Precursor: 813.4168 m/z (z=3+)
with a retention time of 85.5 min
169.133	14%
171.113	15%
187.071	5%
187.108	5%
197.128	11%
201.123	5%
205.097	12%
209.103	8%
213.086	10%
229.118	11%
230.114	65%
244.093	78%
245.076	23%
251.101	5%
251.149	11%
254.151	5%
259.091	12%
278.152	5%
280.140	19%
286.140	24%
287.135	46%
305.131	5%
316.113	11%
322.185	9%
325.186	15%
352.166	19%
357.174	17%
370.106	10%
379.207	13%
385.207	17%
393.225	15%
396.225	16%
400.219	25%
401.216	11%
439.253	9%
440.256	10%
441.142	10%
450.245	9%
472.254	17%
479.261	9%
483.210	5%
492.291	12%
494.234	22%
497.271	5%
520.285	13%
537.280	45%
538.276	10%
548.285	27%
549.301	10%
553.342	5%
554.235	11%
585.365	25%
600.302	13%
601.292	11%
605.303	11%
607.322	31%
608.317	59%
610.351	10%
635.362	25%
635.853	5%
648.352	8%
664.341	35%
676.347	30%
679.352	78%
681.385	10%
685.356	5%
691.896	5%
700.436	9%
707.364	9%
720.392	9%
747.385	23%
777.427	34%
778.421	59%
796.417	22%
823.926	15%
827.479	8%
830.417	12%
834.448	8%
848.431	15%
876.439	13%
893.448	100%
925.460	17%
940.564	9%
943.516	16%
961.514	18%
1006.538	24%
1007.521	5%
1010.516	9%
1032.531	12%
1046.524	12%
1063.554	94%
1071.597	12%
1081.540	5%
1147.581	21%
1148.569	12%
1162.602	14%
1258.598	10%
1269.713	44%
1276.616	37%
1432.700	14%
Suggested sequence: FGFPVGAATLADEVGIDVAAHIGPN 99%
Chemical formula: C111H168N28O34
Calculated monoisotopic mass: 2437.2278 Da
Residues whose order the peaks leave open: F1-G2, P4-V5, A11-D12, P24-N25
Peak labels:
169.133,internal-PV-CO
171.113,internal-GI
187.071,internal-AD
197.128,internal-PV
201.123,internal-EV-CO
205.097,b2+
209.103,internal-AH
213.086,y2-NH3+
229.118,internal-EV
230.114,y2+
245.076,internal-DE
251.149,internal-HI
254.151,internal-PVG
280.140,internal-AAH
286.140,internal-EVG
287.135,y3+
316.113,internal-ADE
322.185,internal-AHI
325.186,internal-PVGA
352.166,b3+
357.174,internal-DVAA
379.207,internal-VAAH
385.207,internal-VGID
393.225,internal-AAHI
396.225,internal-PVGAA
400.219,y4+
401.216,internal-GFPV
497.271,internal-PVGAAT
537.280,y5+
548.285,b5+
605.303,b6+
608.317,y6+
648.352,a7+
676.347,b7+
679.352,y7+
747.385,b8+
778.421,y8+
830.417,b9-H2O+
848.431,b9+
893.448,y9+
943.516,b10-H2O+
961.514,b10+
1006.538,y10+
1046.524,y11-NH3+
1063.554,y11+
1147.581,b12+
1258.598,b13-H2O+
1276.616,b13+
1432.700,b15+

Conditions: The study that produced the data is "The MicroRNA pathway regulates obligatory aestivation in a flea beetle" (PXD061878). Organism: Psylliodes chrysocephalus. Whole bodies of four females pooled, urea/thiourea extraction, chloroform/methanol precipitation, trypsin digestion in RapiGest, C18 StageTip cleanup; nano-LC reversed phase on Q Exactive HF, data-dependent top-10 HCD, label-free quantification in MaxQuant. Recorded for this sample: material: whole body, adult females (pool of 4). Protease for the digest: trypsin. Note that fragmentation was by HCD.